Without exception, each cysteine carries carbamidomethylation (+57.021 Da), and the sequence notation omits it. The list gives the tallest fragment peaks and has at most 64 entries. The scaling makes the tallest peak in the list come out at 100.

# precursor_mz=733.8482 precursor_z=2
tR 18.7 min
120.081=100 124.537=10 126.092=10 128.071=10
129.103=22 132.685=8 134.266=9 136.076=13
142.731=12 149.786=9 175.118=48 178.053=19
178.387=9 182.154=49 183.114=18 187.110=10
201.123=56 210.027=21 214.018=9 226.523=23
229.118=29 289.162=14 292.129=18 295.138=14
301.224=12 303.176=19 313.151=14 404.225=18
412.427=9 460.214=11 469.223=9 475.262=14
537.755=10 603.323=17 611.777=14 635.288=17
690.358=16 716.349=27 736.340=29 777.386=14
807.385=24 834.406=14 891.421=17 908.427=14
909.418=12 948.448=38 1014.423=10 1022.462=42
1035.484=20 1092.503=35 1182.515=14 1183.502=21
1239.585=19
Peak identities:
175.12 → y(1)
1022.46 → y(9)
736.34 → y(6)
807.39 → y(7)
303.18 → y(2)
404.23 → y(3)
635.29 → y(5)
1182.52 → y(10)
475.26 → y(4)
908.43 → y(8)
Top hit: RKCNTATCATQR - 99%
Molecular formula: C55H99N23O20S2
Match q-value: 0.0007
Species: Homo sapiens
Observed mass: 1465.682 Da
Order not fixed by the main ion series: R1-K2

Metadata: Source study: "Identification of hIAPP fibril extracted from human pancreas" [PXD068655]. Species: Homo sapiens. The study identifies the protein composition of amyloid fibrils extracted from surgically excised human pancreas, with the aim of confirming that they consist of human islet amyloid polypeptide (hIAPP). The fibrils were dissolved in HFIP and separated by SDS-PAGE, and the dominant band was analysed by LC-MS/MS. There is a single run and no comparison groups. Experimental condition: material: pancreas, extracted amyloid fibrils; extract: HFIP-treated fibrils, SDS-PAGE gel band at hIAPP size, in-gel tryptic digest. The digest was prepared with trypsin. The measurements used Q Exactive as the mass spectrometer and HCD for fragmentation.